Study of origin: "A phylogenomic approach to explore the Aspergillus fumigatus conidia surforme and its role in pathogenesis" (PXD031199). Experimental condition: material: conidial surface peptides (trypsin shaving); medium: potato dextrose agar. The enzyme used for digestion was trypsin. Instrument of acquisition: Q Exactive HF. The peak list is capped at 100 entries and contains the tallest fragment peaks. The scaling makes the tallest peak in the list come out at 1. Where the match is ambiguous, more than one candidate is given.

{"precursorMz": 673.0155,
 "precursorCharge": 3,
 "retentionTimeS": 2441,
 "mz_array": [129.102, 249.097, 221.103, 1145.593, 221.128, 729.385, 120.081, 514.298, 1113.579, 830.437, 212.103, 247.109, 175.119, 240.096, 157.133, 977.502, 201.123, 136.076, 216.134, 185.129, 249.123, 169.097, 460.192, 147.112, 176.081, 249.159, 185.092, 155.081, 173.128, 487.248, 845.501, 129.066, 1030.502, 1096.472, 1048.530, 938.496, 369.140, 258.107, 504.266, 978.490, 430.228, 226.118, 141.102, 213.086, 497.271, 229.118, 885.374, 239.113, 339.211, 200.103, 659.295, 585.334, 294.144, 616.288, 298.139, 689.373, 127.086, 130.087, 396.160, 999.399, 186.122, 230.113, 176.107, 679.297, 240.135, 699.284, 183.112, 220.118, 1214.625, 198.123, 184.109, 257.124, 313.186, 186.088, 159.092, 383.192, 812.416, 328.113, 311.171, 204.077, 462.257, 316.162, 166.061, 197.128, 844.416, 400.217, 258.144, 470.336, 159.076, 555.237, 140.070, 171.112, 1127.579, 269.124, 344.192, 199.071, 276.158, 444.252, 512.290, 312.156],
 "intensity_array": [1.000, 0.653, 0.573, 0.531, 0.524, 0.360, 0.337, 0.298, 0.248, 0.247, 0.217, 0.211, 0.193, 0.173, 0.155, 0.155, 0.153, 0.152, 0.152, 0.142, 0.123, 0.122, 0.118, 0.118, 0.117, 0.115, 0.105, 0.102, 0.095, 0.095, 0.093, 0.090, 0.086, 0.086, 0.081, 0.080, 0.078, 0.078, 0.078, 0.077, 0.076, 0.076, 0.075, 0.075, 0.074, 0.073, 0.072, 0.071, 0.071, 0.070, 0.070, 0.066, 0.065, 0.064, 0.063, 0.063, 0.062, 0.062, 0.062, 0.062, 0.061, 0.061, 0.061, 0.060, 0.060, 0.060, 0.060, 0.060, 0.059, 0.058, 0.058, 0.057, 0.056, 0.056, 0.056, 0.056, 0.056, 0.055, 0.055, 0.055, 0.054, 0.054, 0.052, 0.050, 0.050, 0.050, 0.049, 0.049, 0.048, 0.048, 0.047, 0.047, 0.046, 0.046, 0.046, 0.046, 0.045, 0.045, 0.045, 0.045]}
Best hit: LAQQESSKPAFTGSAPLER
Confidence: 0.99
Modified residues: none | Theoretical neutral mass: 2016.0276 Da | Precursor error: -1.5 ppm | Share of listed intensity explained: 24% | Bonds covered: 9 of 18 | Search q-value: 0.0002 | Residues whose order the peaks leave open: L1-A2, Q4-K8, P9-A10, G13-S14, P16-E18
Annotated peaks: 120.081 -> imm(F) | 157.133 -> a2 | 175.119 -> y1 | 185.129 -> b2 | 313.186 -> b3 | 316.162 -> int(PAF) | 400.217 -> y3-NH3 | 497.271 -> y4-NH3 | 514.298 -> y4 | 585.334 -> y5 | 729.385 -> y7 | 830.437 -> y8 | 844.416 -> y16-NH3++ | 977.502 -> y9 | 1127.579 -> y11-H2O | 1145.593 -> y11